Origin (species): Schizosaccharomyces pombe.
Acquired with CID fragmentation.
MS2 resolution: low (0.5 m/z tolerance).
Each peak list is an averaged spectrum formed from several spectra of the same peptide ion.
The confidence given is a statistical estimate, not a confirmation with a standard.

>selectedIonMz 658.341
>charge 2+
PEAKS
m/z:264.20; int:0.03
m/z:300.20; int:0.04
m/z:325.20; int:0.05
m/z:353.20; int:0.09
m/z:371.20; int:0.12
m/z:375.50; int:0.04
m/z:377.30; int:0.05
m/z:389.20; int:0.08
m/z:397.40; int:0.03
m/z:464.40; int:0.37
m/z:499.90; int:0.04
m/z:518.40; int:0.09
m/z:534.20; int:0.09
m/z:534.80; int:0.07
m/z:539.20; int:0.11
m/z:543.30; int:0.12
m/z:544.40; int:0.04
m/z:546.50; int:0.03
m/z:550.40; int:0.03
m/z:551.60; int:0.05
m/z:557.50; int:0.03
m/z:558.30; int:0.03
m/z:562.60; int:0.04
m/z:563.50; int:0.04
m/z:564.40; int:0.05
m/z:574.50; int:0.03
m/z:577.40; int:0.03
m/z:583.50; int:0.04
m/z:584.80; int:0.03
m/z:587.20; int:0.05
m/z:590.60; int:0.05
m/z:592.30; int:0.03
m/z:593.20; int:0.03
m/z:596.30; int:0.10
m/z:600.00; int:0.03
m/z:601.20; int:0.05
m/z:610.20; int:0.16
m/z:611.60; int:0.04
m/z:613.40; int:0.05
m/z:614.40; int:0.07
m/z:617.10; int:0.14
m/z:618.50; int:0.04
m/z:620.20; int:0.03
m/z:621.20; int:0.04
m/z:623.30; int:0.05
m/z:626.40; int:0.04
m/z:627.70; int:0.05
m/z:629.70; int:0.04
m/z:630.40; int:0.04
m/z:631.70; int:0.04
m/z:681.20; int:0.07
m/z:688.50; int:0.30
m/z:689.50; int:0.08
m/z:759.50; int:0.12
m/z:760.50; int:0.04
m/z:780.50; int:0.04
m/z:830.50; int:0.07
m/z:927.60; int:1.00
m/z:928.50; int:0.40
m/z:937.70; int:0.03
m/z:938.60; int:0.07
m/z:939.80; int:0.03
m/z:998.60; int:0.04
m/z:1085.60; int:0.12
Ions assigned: [(300.20, "b3-H2O"), (371.20, "b4-H2O"), (389.20, "b4 or y3"), (464.40, "y9 2+"), (518.40, "y4"), (539.20, "b6-H2O"), (543.30, "y11 2+"), (610.20, "b7-H2O"), (688.50, "y6"), (689.50, "y6 13C"), (759.50, "y7"), (760.50, "y7 13C"), (780.50, "b9-H2O"), (830.50, "y8"), (927.60, "y9"), (928.50, "y9 13C"), (998.60, "y10"), (1085.60, "y11")]
Match: ETSAPAAAVEIEK
Match probability: 99%
Modified residues: none | Theoretical neutral mass: 1314.6667 Da | Explained intensity: 60% | Backbone bonds with an ion: 7 of 12 | Source protein: Protein mlo1 (mlo1, O74871) | Location: 87-99 | Stretches of unproven order: E1-T2, A8-V9, E10-K13